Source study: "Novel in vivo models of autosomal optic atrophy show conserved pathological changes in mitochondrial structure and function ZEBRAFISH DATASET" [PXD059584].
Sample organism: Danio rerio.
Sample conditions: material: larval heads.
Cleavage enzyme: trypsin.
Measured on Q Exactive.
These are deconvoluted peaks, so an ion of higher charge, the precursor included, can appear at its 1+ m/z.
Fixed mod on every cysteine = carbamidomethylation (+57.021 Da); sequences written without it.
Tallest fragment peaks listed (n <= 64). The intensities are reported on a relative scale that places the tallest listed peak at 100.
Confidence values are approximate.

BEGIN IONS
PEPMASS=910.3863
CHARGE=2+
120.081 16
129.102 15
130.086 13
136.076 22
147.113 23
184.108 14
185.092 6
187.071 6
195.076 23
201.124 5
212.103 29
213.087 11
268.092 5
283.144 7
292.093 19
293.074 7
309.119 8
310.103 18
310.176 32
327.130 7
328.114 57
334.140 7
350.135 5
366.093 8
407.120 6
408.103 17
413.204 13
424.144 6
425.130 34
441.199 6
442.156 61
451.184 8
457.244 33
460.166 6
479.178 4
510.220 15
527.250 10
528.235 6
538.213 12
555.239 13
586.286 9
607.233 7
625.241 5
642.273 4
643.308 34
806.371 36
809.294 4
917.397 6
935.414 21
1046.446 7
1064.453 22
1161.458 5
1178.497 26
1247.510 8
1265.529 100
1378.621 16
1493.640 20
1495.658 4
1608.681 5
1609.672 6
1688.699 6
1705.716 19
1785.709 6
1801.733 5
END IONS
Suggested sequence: NPDDISNEEYGEFYK
Chance of being right: 99%
Molecular formula: C80H110N18O31; Backbone bonds with an ion: 14 of 14; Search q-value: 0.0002; Source protein: Heat shock protein HSP 90-beta (hsp90ab1, O57521); Organism: Danio rerio; Measured neutral mass: 1818.758 Da
Peak labels:
120.081 Imm-F
129.102 y1-H2O
130.086 y1-NH3
136.076 Imm-Y
147.113 y1
184.108 a2
185.092 int(PD-CO)
187.071 int(GE)
195.076 b2-NH3
201.124 int(IS)
212.103 b2
213.087 int(PD)
309.119 b3-H2O
310.103 b3-NH3
310.176 y2
327.130 b3
328.114 int(PDD)
334.140 int(GEF)
350.135 int(EYG)
424.144 b4-H2O
425.130 b4-NH3
441.199 int(PDDI)
442.156 b4
457.244 y3
460.166 int(SNEE)
479.178 int(EEYG)
538.213 b5-NH3
555.239 b5
586.286 y4
625.241 b6-NH3
642.273 b6
643.308 y5
806.371 y6
917.397 y7-H2O
935.414 y7
1046.446 y8-H2O
1064.453 y8
1178.497 y9
1247.510 y10-H2O
1265.529 y10
1378.621 y11
1493.640 y12
1608.681 y13
1609.672 y13+i
1688.699 y14-NH3
1705.716 y14